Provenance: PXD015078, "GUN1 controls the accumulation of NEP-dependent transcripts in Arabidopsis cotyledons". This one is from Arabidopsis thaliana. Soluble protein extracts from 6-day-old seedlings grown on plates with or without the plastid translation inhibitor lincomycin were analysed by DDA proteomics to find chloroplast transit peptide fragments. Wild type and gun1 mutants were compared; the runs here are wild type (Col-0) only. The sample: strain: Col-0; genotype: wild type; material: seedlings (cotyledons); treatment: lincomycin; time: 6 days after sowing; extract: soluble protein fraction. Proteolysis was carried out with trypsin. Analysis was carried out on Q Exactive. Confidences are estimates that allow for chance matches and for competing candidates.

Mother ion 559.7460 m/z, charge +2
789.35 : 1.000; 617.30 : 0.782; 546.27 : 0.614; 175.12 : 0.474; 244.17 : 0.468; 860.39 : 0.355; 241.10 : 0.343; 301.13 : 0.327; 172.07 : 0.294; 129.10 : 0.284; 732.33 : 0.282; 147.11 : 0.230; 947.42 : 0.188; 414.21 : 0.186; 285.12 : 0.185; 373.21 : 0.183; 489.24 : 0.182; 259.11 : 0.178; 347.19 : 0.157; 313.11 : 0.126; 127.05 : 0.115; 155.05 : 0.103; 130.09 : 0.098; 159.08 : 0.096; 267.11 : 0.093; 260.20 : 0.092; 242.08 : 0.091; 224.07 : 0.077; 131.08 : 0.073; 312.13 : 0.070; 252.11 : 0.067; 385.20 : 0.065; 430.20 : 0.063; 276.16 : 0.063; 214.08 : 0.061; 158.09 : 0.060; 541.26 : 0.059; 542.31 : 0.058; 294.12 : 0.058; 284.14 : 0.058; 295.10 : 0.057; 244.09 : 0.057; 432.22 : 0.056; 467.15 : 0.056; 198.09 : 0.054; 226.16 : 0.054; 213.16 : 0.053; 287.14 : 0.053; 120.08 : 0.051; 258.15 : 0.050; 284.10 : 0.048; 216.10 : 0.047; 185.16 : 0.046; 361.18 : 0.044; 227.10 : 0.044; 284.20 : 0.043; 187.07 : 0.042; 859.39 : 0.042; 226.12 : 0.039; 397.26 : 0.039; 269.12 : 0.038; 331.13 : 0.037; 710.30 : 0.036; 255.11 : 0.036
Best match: GNSAGDAGGAADR [0.99]
PTMs: none | Monoisotopic mass: 1117.4748 Da | Intensity explained: 62% | Backbone bonds with an ion: 10 of 12 | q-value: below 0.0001 | Precursor neutral mass: 1117.477 Da | Order not fixed by the main ion series: G1-N2, A11-D12
Marked peaks: 131.08 [internal SA-CO], 155.05 [b_2-NH3], 158.09 [y_1-NH3], 159.08 [internal SA], 172.07 [b_2], 175.12 [y_1], 187.07 [internal DA], 198.09 [internal SAG-H2O], 216.10 [internal SAG], 241.10 [b_3-H2O], 242.08 [b_3-NH3], 244.09 [internal AGD], 259.11 [b_3], 312.13 [b_4-H2O], 313.11 [b_4-NH3], 331.13 [internal SAGD], 361.18 [y_3], 414.21 [y_4-H2O], 432.22 [y_4], 489.24 [y_5], 546.27 [y_6], 617.30 [y_7], 732.33 [y_8], 789.35 [y_9], 860.39 [y_10], 947.42 [y_11]